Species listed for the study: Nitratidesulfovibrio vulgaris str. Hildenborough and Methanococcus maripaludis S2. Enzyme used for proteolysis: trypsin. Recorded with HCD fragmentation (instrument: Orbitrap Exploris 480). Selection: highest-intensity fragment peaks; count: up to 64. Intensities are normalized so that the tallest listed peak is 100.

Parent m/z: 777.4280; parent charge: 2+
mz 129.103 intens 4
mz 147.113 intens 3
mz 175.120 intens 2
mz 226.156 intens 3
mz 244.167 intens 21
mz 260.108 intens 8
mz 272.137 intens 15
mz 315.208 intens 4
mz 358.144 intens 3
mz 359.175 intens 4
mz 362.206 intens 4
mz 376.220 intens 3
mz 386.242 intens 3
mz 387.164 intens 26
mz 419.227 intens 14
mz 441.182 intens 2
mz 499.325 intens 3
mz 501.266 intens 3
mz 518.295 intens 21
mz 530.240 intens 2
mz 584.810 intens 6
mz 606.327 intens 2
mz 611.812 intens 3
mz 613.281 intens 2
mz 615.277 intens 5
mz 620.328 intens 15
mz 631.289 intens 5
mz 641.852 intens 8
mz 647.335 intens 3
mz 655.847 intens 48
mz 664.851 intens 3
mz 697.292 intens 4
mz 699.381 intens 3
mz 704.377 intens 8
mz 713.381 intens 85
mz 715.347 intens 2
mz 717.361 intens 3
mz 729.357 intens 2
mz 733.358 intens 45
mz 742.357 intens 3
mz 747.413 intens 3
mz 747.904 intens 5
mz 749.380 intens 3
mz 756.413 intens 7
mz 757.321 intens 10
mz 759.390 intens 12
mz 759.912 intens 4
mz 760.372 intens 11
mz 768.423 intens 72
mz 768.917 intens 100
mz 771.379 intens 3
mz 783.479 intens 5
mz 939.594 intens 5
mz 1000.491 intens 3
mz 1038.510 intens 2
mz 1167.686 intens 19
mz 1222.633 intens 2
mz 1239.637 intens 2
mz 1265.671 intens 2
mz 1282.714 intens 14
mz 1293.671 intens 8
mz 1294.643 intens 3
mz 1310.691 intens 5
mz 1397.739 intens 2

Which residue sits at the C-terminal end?
K, lysine.

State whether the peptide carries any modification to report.
No.

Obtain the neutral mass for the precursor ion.
It comes to 1552.841 Da, via (m/z − 1.00728) × 2.

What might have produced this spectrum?
RDDVERGQVLAAPK
P(correct): 0.99
Runners-up: none in contention

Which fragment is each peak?
129.103 y1-H2O+
147.113 y1+
226.156 y2-H2O+
244.167 y2+
272.137 b2+
315.208 y3+
386.242 y4+
387.164 b3+
499.325 y5+
584.810 b10++
611.812 b11-NH3++
615.277 b5+
620.328 b11++
647.335 b12-NH3++
655.847 b12++
699.381 y13++
704.377 b13++
768.423 prec-H2O++
768.917 prec-NH3++
771.379 b6+
783.479 y8+
1038.510 b9-NH3+
1167.686 y11+
1222.633 b11-NH3+
1239.637 b11+
1282.714 y12+
1293.671 b12-NH3+
1310.691 b12+
1397.739 y13+

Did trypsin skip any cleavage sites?
Count: 2. Location: after R1 and R6.